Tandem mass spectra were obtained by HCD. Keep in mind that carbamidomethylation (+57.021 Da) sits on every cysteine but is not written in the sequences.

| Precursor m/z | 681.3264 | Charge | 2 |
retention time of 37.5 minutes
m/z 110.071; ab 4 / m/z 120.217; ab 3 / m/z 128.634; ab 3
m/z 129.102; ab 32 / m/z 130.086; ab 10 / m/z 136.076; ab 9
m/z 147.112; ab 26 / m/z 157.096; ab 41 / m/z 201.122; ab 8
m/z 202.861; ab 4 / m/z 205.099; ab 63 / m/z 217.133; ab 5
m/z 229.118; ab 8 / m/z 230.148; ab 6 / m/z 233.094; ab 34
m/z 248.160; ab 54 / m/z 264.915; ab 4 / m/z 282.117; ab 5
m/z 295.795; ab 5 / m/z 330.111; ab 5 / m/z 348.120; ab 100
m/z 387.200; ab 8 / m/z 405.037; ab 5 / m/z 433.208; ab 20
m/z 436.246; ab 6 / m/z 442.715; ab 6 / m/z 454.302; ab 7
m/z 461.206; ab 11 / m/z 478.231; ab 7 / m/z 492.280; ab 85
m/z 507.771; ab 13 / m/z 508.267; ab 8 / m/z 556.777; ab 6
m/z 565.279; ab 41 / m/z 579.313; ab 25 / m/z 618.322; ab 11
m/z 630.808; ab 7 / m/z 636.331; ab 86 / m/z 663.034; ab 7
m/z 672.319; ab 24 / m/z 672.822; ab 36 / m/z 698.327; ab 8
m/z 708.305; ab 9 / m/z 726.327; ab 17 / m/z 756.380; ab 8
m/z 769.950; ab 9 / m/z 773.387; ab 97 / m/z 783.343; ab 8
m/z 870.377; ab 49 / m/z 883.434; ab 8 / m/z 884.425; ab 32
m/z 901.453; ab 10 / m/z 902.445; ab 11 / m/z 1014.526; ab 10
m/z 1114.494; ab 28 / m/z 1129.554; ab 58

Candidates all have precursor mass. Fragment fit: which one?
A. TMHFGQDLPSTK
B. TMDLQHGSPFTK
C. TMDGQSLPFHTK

Which one? B, TMDLQHGSPFTK. Matches among the b and y ions: 7 for A, 20 for B and 10 for C.

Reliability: firm
Peak annotations:
| m/z | ion |
|---|---|
| 110.071 | H immonium |
| 129.102 | y1-18 |
| 130.086 | y1-17 |
| 147.112 | y1 |
| 201.122 | internal DL-28 |
| 205.099 | a2 |
| 229.118 | internal DL |
| 230.148 | y2-18 |
| 233.094 | b2 |
| 248.160 | y2 |
| 282.117 | internal HGS |
| 330.111 | b3-18 |
| 348.120 | b3 |
| 387.200 | y7(2+) |
| 433.208 | a4 |
| 442.715 | y8-17(2+) |
| 461.206 | b4 |
| 492.280 | y4 |
| 507.771 | y9(2+) |
| 556.777 | y10-17(2+) |
| 565.279 | y10(2+) |
| 579.313 | y5 |
| 618.322 | y6-18 |
| 630.808 | y11(2+) |
| 636.331 | y6 |
| 672.319 | precursor-18(2+) |
| 672.822 | precursor-17(2+) |
| 698.327 | a6 |
| 708.305 | b6-18 |
| 726.327 | b6 |
| 756.380 | y7-17 |
| 773.387 | y7 |
| 783.343 | b7 |
| 870.377 | b8 |
| 883.434 | y8-18 |
| 884.425 | y8-17 |
| 901.453 | y8 |
| 1014.526 | y9 |
| 1114.494 | b10 |
| 1129.554 | y10 |